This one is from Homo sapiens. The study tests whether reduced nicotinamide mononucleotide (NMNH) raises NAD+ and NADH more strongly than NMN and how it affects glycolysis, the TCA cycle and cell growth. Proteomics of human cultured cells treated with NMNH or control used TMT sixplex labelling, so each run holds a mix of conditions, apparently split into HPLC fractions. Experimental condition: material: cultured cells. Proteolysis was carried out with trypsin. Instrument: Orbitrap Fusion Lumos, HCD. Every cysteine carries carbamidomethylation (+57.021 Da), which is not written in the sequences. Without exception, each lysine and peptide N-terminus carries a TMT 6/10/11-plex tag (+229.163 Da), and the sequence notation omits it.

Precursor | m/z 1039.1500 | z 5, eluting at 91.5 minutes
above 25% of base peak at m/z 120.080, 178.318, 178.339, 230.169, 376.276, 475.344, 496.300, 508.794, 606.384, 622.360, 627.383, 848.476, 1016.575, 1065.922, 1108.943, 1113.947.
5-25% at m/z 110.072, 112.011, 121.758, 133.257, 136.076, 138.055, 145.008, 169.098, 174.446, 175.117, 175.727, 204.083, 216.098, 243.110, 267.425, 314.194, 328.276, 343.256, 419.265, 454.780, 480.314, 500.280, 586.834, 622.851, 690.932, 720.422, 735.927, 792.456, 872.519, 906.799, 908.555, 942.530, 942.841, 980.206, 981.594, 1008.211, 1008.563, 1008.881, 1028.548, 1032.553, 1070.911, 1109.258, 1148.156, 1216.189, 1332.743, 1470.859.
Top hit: IHFPLATYAPVISAEKAYH[+15.9949]EQLSVAEITNACFEPANQMVK (high)
Modifications: oxidation on H19 | Elemental formula: C227[13C]12H371N54[15N]3O67S2 | Calculated mass: 5190.7131 Da | Mass error: +0.1 ppm | Measured neutral mass: 5190.714 Da | Order not fixed by the main ion series: P4-L5, T7-Y8, P10-V11, I12-Y18, H19-E33, P34-A35, N36-Q37
Assignments:
110.072: immonium H
120.080: immonium F
136.076: immonium Y
169.098: internal AP
216.098: internal TN
230.169: intact tag
243.110: internal NQ
314.194: b3 2+
343.256: b1
376.276: y1
419.265: b5 2+
454.780: b6 2+
475.344: y2
480.314: b2
496.300: b7-H2O 2+
500.280: y7-NH3 2+
508.794: y7 2+
586.834: b8 2+
606.384: y3
622.360: b9 2+
627.383: b3
720.422: b11 2+
848.476: y5
908.555: b6
1016.575: y7
1216.189: b18 2+